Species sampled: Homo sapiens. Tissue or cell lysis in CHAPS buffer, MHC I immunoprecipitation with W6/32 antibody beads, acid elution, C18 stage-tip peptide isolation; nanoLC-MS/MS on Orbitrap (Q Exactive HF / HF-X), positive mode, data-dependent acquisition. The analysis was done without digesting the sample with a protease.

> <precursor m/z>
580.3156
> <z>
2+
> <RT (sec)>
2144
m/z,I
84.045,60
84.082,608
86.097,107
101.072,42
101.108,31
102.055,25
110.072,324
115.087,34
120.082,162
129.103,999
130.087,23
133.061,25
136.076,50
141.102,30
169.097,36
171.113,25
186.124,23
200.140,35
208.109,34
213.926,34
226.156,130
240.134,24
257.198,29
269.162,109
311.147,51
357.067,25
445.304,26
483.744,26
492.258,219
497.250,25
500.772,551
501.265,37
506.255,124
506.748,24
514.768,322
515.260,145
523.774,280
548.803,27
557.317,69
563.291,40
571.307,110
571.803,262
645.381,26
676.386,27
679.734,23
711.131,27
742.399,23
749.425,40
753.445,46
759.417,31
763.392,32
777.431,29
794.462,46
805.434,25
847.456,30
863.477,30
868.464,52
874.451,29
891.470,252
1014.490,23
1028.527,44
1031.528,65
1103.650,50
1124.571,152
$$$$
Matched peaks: y2 (269.16), y6 (753.45), y7 (868.46), y8 (1031.53), b4 (563.29), b5 (676.39), b6 (777.43), b7 (891.47), b8 (1028.53), b8^2+ (514.77), y8-NH3 (1014.49), b6-H2O (759.42), b7-NH3 (874.45), b8-NH3^2+ (506.26), a1 (101.11), a7 (863.48), parent-H2O^2+ (571.31), parent-NH3^2+ (571.80), imm(K-NH3) (84.08), imm(L/I) (86.10), imm(H) (110.07), imm(Y) (136.08)
Leading candidate: KYDRITNHI 99%
PTMs: none
Molecular formula: C51H82N16O15
Mass error: +1.8 ppm
Explained intensity: 42%
Backbone bonds with an ion: 8 of 8
Protein: DNA replication licensing factor MCM2 (MCM2, P49736)
Position in protein: 273-281